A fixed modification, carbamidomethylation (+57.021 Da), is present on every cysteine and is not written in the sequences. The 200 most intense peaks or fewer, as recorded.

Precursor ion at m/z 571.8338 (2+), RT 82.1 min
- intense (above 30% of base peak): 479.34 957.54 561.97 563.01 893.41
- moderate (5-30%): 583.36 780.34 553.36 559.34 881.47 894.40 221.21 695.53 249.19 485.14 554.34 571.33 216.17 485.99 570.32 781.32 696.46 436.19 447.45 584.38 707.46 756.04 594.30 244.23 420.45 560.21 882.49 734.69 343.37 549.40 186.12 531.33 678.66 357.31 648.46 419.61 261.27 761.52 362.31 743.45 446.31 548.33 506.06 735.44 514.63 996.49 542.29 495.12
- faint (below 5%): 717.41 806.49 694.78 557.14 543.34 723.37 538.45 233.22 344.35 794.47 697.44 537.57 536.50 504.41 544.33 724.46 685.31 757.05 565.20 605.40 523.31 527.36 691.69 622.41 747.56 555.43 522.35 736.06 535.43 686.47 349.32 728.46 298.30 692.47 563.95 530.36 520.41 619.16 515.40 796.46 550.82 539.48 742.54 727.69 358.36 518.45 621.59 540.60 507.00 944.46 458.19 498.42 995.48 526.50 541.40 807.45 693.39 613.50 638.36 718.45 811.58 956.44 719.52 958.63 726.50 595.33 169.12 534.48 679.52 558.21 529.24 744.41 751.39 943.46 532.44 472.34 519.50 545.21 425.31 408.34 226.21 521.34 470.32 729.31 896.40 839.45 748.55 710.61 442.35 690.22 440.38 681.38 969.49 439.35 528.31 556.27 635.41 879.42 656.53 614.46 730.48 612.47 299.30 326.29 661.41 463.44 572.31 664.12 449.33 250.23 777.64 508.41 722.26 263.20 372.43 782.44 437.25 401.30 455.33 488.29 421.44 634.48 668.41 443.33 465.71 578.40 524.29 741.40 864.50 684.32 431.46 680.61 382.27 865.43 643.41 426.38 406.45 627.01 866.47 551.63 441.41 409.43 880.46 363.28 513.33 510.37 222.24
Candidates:
  GQPVLVLSAMK	0.99
Mods: none; Elemental formula: C51H91N13O14S; Theoretical neutral mass: 1141.6529 Da; Error: +0.1 ppm; Matched intensity: 22%; Backbone bonds with an ion: 7 of 10; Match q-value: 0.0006; Observed mass: 1141.653 Da
Annotated peaks:
479.34: y9++
957.54: y9+
436.19: y4+
707.46: b7+
594.30: b6+
549.40: y5+
186.12: b2+
648.46: y6+
761.52: y7+
996.49: b10+
794.47: b8+
349.32: y3+
958.63: y9+ M+1
595.33: b6+ M+1
169.12: b2-NH3+
437.25: y4+ M+1

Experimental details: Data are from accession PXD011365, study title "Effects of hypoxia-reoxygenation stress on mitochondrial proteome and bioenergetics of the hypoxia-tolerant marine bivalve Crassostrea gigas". Organism of origin: Magallana gigas. The sample: material: gill mitochondria; extract: phosphoprotein-enriched mitochondrial proteins. The digestion used trypsin. Fragmentation mode: CID. Fragment tolerance: 0.5 m/z.